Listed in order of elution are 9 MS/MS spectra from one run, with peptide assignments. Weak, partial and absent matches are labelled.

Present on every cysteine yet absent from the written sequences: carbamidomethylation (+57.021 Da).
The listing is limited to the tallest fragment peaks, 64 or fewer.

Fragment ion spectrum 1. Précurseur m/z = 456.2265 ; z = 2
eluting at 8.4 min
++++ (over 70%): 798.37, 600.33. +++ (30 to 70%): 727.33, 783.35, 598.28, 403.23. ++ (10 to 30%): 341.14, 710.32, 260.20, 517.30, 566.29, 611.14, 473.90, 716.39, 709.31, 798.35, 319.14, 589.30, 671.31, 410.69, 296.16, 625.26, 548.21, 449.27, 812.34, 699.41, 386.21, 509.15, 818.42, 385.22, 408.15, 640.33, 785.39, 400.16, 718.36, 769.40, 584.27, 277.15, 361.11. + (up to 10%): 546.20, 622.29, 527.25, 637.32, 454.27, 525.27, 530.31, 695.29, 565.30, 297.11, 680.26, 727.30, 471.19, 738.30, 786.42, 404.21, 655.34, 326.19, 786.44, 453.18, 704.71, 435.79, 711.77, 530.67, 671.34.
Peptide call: KGCYIDR, 60%; or anything else, 40%
Matched peaks:
y3-H2O	385.22
y3-NH3	386.21
y3	403.23
y4	566.29
b5	622.29
y5-NH3	709.31
y6	783.35

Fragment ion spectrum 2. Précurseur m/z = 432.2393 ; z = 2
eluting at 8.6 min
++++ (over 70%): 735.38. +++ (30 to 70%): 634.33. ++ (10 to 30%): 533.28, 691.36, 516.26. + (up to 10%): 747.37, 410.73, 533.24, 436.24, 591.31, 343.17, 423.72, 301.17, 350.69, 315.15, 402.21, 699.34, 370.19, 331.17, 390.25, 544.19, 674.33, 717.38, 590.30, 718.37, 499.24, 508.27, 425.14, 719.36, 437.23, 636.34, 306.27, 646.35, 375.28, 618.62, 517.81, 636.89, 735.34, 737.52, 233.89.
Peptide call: KTTPNFR, 75%; or anything else, 25%
Matched peaks:
parent-NH3++	423.72
y3	436.24
y4-NH3	516.26
y4	533.28
y5	634.33
y6	735.38

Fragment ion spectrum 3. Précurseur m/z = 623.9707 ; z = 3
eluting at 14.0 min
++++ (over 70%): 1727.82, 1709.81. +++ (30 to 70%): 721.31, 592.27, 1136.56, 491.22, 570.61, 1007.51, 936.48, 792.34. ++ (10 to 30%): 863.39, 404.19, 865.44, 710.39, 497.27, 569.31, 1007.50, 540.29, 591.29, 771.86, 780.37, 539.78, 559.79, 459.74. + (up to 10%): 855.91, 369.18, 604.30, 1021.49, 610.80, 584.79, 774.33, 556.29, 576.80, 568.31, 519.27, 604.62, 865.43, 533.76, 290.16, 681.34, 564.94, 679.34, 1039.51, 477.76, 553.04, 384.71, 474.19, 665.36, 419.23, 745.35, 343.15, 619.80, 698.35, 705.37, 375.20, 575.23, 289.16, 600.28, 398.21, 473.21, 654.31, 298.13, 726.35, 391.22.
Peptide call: M(+15.99)NAYLKEIADLCGIDK, 35%; or AAPAAEKAPEAAAETSNGGR picked at isotope +1, 10%; or anything else, 55%
Matched peaks under the best match:
y5	592.27
y6	705.37

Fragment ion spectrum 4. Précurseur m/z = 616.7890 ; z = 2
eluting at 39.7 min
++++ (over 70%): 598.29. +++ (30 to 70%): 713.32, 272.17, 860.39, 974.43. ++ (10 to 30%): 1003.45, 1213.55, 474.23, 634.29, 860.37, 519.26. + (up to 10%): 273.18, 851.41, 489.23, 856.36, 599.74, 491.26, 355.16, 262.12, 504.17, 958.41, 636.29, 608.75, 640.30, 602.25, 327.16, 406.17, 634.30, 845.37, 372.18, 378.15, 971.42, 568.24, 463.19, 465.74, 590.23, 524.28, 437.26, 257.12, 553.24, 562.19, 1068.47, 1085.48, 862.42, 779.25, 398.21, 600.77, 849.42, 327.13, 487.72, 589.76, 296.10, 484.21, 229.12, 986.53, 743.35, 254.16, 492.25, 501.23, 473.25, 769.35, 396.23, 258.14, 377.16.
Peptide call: unidentified
Part of the spectrum fits: SGINFDPNDPR, charge 2, m/z 616.29; its peaks: y2 272.17, b5 519.26, y5 598.29, b6 634.29, y6 713.32, b8 845.37, y7 860.39, y8 974.43

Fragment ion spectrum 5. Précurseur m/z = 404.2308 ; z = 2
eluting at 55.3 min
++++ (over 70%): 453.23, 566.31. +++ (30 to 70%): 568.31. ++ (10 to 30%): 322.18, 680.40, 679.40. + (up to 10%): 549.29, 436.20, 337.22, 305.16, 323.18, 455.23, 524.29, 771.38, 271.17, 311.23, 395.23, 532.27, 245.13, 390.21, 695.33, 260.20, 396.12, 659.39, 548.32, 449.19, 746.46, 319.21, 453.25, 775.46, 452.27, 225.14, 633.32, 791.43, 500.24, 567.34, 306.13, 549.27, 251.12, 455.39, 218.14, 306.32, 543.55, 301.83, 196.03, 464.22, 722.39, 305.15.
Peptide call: no reliable match

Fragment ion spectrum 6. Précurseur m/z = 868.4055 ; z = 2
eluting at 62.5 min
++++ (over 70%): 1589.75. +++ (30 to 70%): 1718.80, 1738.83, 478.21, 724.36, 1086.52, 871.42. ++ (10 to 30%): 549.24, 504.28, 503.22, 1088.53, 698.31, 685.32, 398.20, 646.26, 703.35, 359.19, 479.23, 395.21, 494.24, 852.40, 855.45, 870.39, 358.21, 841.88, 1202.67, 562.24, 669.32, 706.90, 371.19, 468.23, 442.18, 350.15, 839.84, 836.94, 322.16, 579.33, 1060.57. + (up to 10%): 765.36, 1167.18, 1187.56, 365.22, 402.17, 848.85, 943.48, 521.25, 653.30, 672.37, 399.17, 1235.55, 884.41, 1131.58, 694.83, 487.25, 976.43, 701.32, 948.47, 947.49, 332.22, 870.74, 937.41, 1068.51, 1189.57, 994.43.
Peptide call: no peptide assigned

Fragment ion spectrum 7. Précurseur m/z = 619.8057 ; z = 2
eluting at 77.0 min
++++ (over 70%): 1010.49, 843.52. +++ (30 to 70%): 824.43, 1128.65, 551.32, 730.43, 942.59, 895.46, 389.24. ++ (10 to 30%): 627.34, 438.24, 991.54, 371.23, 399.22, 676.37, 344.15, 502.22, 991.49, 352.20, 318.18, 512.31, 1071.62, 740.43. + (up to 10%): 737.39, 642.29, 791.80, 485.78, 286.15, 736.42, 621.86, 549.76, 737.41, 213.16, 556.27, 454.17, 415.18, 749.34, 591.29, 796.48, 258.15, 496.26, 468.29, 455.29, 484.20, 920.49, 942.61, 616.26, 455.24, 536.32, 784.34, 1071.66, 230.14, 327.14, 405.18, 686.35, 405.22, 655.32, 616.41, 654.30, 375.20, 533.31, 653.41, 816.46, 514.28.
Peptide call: not identified
Part of the spectrum fits: NIDASWLSFGK, charge 2, m/z 619.32; its peaks: y4 438.24, y5 551.32, y7 824.43, y8 895.46, y9 1010.49

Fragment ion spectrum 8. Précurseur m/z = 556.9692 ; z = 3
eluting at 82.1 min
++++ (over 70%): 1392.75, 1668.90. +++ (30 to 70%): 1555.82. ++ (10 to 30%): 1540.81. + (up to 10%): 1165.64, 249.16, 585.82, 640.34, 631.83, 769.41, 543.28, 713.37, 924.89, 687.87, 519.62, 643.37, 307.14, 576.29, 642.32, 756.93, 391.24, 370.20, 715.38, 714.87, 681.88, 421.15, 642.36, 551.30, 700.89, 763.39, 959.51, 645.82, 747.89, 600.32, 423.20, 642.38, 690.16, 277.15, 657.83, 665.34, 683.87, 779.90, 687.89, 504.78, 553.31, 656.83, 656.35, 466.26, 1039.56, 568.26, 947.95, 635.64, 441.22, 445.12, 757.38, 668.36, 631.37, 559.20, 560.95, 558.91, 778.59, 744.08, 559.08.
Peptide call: unassigned

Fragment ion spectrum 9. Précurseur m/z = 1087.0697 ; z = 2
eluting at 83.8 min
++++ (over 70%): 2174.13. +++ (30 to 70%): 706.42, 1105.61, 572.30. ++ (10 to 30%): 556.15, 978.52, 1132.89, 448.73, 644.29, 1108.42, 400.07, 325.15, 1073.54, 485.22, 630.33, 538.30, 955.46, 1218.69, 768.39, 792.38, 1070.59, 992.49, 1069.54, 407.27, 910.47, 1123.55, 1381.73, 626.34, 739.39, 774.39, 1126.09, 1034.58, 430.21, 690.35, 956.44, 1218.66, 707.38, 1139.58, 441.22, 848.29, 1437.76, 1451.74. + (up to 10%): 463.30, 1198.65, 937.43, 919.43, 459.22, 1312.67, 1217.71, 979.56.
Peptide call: unidentified

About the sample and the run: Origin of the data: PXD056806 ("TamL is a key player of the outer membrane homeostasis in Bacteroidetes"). The sample derives from Flavobacterium johnsoniae. The study asks what the TamA-like lipoprotein TamL does in the Bacteroidota Flavobacterium johnsoniae, using an IPTG-controlled TamL depletion strain. Cells were grown with IPTG (TamL expressed) or without it (TamL depleted), and outer membrane fractions and outer membrane vesicles were compared by label-free proteomics, with lipidomics and pull-downs as further analyses. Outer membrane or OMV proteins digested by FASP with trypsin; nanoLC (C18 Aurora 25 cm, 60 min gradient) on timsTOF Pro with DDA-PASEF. Conditions of this sample: medium: CYE medium. Digestion of the proteins employed trypsin. MS instrument: timsTOF Pro.